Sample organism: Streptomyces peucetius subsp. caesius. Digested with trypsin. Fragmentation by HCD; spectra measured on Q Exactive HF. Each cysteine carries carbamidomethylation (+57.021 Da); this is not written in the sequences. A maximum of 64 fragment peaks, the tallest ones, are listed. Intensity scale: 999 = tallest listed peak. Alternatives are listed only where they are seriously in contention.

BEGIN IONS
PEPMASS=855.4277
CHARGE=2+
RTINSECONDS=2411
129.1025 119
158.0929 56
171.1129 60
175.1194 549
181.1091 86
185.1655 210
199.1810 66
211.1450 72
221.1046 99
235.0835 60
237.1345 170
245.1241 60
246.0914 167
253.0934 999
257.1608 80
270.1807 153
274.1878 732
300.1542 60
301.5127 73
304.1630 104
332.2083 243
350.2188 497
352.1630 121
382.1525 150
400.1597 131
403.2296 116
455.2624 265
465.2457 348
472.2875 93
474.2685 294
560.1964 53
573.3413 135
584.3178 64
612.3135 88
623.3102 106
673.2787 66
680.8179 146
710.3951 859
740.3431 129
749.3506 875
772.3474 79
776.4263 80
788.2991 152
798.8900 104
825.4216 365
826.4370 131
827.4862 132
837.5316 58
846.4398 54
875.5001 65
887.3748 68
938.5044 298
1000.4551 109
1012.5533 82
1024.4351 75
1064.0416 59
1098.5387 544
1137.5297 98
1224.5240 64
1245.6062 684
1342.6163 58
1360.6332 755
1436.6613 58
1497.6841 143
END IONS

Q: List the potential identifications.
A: LVHDFCLDHVAEVR
Probability: 0.99

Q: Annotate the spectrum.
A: 175.1194 is y1, 274.1878 is y2, 403.2296 is y3, 474.2685 is y4, 573.3413 is y5, 710.3951 is y6, 825.4216 is y7, 938.5044 is y8, 1098.5387 is y9, 1245.6062 is y10, 623.3102 is y10^2, 1360.6332 is y11, 680.8179 is y11^2, 1497.6841 is y12, 749.3506 is y12^2, 798.8900 is y13^2, 350.2188 is b3, 465.2457 is b4, 612.3135 is b5, 772.3474 is b6, 1000.4551 is b8, 1137.5297 is b9, 1436.6613 is b12, 158.0929 is y1-NH3, 257.1608 is y2-NH3, 1342.6163 is y11-H2O, 740.3431 is y12-H2O^2, 332.2083 is b3-H2O, 185.1655 is a2, 584.3178 is a5, 171.1129 is internal VA, 237.1345 is internal VH, 253.0934 is internal HD, 300.1542 is internal VAE, 352.1630 is internal VHD, 400.1597 is internal HDF, 560.1964 is internal HDFC

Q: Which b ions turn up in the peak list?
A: b3, b4, b5, b6, b8, b9 and b12.

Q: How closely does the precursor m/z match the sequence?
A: Against the calculated m/z of 855.4250, the error is +3.1 ppm.